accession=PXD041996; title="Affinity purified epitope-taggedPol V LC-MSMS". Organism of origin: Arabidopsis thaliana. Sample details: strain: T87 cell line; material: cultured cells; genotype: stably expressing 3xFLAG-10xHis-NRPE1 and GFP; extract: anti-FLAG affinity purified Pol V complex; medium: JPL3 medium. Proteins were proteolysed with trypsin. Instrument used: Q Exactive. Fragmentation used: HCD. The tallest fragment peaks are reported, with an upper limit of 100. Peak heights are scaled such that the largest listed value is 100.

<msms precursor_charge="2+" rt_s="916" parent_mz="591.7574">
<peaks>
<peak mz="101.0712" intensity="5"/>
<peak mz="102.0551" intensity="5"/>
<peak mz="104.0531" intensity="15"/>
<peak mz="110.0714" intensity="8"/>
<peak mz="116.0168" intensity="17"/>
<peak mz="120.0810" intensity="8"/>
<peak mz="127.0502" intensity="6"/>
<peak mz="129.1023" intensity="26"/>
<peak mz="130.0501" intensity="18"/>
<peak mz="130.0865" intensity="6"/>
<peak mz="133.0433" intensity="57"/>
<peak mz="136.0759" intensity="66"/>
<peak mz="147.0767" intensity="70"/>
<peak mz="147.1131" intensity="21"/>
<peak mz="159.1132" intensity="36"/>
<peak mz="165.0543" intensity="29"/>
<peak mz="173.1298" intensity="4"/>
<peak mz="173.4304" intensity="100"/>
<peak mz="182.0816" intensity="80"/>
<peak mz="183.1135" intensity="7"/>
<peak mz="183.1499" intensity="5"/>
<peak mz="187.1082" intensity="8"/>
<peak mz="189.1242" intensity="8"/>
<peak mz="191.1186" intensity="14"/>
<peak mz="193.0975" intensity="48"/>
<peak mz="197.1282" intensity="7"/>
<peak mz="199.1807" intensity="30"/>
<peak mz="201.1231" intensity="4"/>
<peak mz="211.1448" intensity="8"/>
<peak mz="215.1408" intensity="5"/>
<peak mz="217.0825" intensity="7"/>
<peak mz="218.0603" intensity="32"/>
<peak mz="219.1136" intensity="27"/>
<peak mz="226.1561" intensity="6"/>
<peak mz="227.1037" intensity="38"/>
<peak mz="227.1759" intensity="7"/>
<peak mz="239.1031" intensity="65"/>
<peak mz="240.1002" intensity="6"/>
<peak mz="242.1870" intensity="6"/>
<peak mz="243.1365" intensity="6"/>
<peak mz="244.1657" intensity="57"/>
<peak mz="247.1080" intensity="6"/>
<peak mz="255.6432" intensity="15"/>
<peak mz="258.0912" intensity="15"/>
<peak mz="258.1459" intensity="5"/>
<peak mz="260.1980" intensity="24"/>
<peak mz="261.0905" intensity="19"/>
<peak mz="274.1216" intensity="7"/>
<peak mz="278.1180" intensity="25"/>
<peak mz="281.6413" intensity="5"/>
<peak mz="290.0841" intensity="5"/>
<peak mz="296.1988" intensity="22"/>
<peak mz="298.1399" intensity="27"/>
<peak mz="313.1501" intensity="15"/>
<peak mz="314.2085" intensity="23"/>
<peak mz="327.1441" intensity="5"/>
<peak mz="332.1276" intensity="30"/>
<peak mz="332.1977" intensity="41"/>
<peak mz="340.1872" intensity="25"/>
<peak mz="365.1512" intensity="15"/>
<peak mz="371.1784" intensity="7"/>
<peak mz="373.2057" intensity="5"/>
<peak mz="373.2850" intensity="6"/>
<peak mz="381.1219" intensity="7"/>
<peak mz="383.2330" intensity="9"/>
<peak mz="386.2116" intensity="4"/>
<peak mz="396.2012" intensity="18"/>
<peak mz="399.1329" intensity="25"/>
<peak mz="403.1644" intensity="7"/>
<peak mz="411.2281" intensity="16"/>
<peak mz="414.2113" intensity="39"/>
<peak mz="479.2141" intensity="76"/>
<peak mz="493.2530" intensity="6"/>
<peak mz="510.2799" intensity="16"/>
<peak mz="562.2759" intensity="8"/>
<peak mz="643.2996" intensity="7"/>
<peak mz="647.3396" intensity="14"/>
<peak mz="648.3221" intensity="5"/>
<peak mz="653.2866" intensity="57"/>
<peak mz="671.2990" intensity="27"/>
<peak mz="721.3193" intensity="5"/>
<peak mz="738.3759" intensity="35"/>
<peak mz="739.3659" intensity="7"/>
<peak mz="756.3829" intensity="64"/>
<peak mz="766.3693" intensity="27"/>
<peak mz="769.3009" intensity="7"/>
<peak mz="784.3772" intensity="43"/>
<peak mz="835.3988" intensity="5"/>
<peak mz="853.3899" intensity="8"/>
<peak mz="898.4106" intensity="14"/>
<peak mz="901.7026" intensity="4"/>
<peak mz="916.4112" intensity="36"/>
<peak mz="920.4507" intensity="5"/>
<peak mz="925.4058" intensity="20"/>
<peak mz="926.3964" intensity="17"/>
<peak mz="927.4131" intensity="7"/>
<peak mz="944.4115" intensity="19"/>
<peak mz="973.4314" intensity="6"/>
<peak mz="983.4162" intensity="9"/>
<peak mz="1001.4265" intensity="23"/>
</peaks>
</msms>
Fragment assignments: [(182.0816, "y1 +Y"), (239.1031, "y2 +G"), (399.1329, "y3 +C(cam)"), (769.3009, "y6 +PC(cam)L"), (925.4058, "y7 +R"), (414.2113, "b3 +EQR"), (671.2990, "b5 +PC(cam)"), (784.3772, "b6 +L"), (944.4115, "b7 +C(cam)"), (1001.4265, "b8 +G"), (381.1219, "y3-H2O"), (240.1002, "b2-H2O"), (396.2012, "b3-H2O"), (493.2530, "b4-H2O"), (653.2866, "b5-H2O"), (327.1441, "b5-H2O++"), (766.3693, "b6-H2O"), (926.3964, "b7-H2O"), (983.4162, "b8-H2O"), (102.0551, "a1"), (386.2116, "a3"), (643.2996, "a5"), (756.3829, "a6"), (916.4112, "a7"), (973.4314, "a8"), (371.1784, "internal-PC(cam)L"), (101.0712, "immonium Q"), (133.0433, "immonium C(cam)"), (136.0759, "immonium Y")]
Proposed sequence: EQRPC(cam)LC(cam)GY
Confidence: 0.99
Calculated monoisotopic mass: 1181.4958 Da
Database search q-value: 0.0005